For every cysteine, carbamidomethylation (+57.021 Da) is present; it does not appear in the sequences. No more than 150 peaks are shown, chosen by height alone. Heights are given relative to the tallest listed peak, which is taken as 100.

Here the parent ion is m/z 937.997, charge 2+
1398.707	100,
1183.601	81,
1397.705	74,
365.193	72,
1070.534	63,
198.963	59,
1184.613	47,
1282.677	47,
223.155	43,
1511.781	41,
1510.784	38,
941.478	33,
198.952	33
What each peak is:
y8: 941.48
y9: 1070.53
y10: 1183.60
y11: 1282.68
y12: 1397.71
y13: 1510.78
b3: 365.19
y10 isotope: 1184.61
y12 isotope: 1398.71
y13 isotope: 1511.78
Proposed peptide: VQHIDVLENSLGFTFR
Confidence: 90%
Modifications: none | Molecular formula: C85H131N23O25 | Calculated mass: 1873.9686 Da | Matched intensity: 82% | Protein: Alpha-2u globulin (Obp3, Q63213) | Position in protein: 61-76 | Taxon: Rattus norvegicus | Neutral mass: 1873.979 Da | Peptide ends: one end was not made by the enzyme

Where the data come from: The material is from Rattus norvegicus. Sample conditions: method: nanoLC-MS/MS, data-dependent acquisition, label-free. Proteins were subjected to digestion with trypsin.